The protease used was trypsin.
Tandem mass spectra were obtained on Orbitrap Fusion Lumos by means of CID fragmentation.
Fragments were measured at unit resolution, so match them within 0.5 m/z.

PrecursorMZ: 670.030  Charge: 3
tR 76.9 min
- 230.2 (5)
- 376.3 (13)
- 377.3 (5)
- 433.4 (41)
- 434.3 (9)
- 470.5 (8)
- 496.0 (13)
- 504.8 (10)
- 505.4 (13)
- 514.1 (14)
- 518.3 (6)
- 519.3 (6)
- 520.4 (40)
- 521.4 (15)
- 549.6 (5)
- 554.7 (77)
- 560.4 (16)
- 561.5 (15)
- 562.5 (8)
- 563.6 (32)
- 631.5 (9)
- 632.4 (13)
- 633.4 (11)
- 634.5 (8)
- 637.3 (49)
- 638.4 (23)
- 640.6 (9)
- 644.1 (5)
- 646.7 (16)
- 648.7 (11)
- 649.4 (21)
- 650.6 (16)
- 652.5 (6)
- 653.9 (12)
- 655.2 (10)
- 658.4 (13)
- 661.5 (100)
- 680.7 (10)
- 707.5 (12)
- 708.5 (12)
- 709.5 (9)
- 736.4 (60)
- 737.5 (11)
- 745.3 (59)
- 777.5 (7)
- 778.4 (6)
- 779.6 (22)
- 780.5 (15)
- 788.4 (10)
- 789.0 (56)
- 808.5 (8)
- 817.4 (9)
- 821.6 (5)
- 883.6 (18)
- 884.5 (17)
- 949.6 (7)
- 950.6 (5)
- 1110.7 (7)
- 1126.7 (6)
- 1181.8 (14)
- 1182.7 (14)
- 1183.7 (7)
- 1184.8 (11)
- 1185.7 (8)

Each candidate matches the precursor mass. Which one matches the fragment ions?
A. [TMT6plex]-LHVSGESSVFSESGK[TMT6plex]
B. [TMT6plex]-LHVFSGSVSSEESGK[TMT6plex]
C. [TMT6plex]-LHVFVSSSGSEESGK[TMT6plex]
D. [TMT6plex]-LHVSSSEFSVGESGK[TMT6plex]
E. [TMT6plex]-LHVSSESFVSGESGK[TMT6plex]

[TMT6plex]-LHVSGESSVFSESGK[TMT6plex], option A.

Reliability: firm
Matched peaks: 376.3 y1+ | 433.4 y2+ | 434.3 y2+ isotope | 470.5 b7++ | 504.8 b8-H2O++ | 514.1 b8++ | 520.4 y3+ | 521.4 y3+ isotope | 563.6 b9++ | 631.5 y4-H2O+ | 632.4 y4-NH3+ | 637.3 b10++ | 649.4 y4+ | 680.7 b11++ | 736.4 y5+ | 737.5 y5+ isotope | 745.3 b12++ | 779.6 b13-H2O++ | 788.4 b13++ | 883.6 y6+